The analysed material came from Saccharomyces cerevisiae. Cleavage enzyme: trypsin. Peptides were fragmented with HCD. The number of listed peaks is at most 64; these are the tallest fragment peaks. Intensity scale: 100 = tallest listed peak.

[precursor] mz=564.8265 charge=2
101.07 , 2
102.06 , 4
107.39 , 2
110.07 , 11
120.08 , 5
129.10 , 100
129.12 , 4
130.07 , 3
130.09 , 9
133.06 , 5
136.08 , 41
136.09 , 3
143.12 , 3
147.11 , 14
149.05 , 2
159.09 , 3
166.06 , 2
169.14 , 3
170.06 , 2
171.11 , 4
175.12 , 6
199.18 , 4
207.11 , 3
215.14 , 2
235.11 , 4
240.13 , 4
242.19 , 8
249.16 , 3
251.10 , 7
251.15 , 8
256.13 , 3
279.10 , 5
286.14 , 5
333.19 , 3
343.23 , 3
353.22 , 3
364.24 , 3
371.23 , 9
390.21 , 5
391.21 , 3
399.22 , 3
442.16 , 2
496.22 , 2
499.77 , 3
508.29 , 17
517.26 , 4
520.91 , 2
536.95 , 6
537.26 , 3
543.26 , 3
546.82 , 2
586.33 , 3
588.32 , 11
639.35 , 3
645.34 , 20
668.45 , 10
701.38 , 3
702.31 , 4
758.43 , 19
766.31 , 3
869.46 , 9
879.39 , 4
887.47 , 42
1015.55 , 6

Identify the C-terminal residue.
The residue is lysine (K).

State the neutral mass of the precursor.
1127.638 Da, found by subtracting 1.00728 from the m/z and multiplying the difference by 2.

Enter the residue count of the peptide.
10 residues long.

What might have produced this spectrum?
IKELGPTGWK (high, 99%)

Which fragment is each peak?
147.11 (y1) | 333.19 (y2) | 390.21 (y3) | 588.32 (y5) | 645.34 (y6) | 758.43 (y7) | 887.47 (y8) | 1015.55 (y9) | 508.29 (y9++) | 242.19 (b2) | 371.23 (b3) | 129.10 (y1-H2O) | 130.09 (y1-NH3) | 869.46 (y8-H2O) | 499.77 (y9-NH3++) | 353.22 (b3-H2O) | 343.23 (a3) | 256.13 (int. GPT) | 102.06 (Imm-E) | 159.09 (Imm-W)

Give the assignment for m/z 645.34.
m/z 645.34 corresponds to y6, i.e. the last 6 residues (GPTGWK), charge 1+.

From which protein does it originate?
Large ribosomal subunit protein bL28m (MRPL24, P36525), residues 144 to 153.

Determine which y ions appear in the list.
y1, y2, y3, y5, y6, y7, y8 and y9.